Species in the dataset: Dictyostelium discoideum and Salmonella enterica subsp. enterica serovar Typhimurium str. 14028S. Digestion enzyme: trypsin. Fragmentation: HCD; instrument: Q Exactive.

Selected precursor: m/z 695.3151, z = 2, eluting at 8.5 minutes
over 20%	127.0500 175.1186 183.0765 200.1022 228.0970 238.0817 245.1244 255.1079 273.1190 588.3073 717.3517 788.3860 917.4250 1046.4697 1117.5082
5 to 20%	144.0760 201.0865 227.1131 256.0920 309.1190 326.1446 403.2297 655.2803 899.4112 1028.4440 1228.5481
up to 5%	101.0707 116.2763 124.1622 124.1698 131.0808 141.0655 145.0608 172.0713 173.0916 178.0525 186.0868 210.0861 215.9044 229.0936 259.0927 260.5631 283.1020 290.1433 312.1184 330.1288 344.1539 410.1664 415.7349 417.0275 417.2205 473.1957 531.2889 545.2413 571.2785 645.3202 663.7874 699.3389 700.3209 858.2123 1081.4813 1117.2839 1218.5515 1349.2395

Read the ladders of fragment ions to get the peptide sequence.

Taking the precursor at m/z 695.3151 with its charge of 2+, we get a neutral mass of 1388.616 Da.

The y ladder begins at 19.018 (water plus a proton) and is read from the C-terminus:
y1 175.1186: +156.1008 = R
y2 290.1433: +115.0247 = D
y3 403.2297: +113.0864 = L/I
y4 531.2889: +128.0592 = Q
y5 588.3073: +57.0184 = G
y6 717.3517: +129.0444 = E
y7 788.3860: +71.0343 = A
y8 917.4250: +129.0390 = E
y9 1046.4697: +129.0447 = E
y10 1117.5082: +71.0385 = A
y11 1218.5515: +101.0433 = T
Remainder from the last y ion to MH+: 171.07 = N with the terminal +57.02

b ladder as read from the N-terminus, with a proton (1.007) as the base:
b1 172.0713: +171.0640 = N with the terminal +57.02
b2 273.1190: +101.0477 = T
b3 344.1539: +71.0349 = A
b4 473.1957: +129.0418 = E

The peptide assignment is [Carbamidomethyl]-NTAEEAEGQLDR, for which the calculated mass is 1388.617 Da. Caveat: nothing in these steps tells L from I.

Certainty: 90%
Identified fragments:
  101.0707 Q immonium
  144.0760 a1
  172.0713 b1
  173.0916 int TA
  175.1186 y1
  183.0765 int AE-H2O
  186.0868 int GQ
  201.0865 int AE
  245.1244 a2
  255.1079 b2-H2O
  256.0920 b2-NH3
  259.0927 int EE
  273.1190 b2
  290.1433 y2
  312.1184 int AEE-H2O
  326.1446 b3-H2O
  330.1288 int AEE
  344.1539 b3
  403.2297 y3
  473.1957 b4
  531.2889 y4
  571.2785 y5-NH3
  588.3073 y5
  699.3389 y6-H2O
  700.3209 y6-NH3
  717.3517 y6
  788.3860 y7
  899.4112 y8-H2O
  917.4250 y8
  1028.4440 y9-H2O
  1046.4697 y9
  1117.5082 y10
  1218.5515 y11